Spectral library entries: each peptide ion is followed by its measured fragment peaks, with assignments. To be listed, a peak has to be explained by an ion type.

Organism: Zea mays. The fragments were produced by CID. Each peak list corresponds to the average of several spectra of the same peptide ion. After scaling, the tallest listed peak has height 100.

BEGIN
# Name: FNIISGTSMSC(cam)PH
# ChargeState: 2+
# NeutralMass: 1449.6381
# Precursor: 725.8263
m/z	norm. int.	Ion
228.129	3	NI internal
234.120	3	a2+
245.090	4	b2-NH3+
253.128	5	y2+
262.114	46	b2+
341.215	3	NII internal
347.201	4	a3+
375.196	53	b3+
413.153	6	y3+
428.244	4	NIIS internal
460.288	5	a4+
471.258	2	b4-NH3+
488.279	14	b4+
500.185	9	y4+
501.182	2	y4+ isotope
538.727	4	y10++
547.315	2	a5+
557.301	4	b5-H2O+
575.310	4	b5+
595.262	4	y11++
631.222	12	y5+
652.281	3	y12++
717.309	9	prec-NH3++
718.254	20	y6+
733.385	3	b7+
802.402	2	b8-H2O+
819.299	17	y7+
858.315	6	y8-H2O+
876.320	43	y8+
945.343	9	y9-H2O+
963.353	100	y9+
1058.422	5	y10-H2O+
1076.432	42	y10+
1189.519	9	y11+
END
Match confidence: 99%